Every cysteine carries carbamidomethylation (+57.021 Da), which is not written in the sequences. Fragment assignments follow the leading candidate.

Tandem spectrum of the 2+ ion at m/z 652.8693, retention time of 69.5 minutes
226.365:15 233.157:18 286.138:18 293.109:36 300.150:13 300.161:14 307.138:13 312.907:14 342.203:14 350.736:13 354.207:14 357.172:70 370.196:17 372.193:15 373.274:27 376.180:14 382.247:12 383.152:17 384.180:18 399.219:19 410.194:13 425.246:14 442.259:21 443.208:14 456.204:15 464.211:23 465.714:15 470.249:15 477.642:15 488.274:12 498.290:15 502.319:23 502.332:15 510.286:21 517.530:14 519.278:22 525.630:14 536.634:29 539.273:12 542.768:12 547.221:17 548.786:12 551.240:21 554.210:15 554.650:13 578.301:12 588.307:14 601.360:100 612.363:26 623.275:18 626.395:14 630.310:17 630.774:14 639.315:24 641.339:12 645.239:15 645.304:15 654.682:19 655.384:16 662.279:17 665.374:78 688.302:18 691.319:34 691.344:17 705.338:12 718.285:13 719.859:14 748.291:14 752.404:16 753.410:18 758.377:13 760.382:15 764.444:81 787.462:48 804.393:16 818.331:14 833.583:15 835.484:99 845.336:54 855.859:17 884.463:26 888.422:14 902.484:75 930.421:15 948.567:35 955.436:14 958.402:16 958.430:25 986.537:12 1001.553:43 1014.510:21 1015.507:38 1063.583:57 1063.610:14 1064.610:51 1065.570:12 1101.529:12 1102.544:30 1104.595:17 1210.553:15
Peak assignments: 373.274 -> y3+ +ILK | 502.319 -> y4+ +E | 665.374 -> y5+ +Y | 764.444 -> y6+ +V | 835.484 -> y7+ +A | 948.567 -> y8+ +L | 1063.610 -> y9+ +D | 357.172 -> b4+ | 470.249 -> b5+ +L | 442.259 -> a5+
Call: AGIDLAVYEILK - 0.99
Elemental formula: C61H101N13O18; Intensity explained: 20%; Termini: one end was not made by the enzyme

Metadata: The digestion used trypsin. Spectrometer: timsTOF Pro.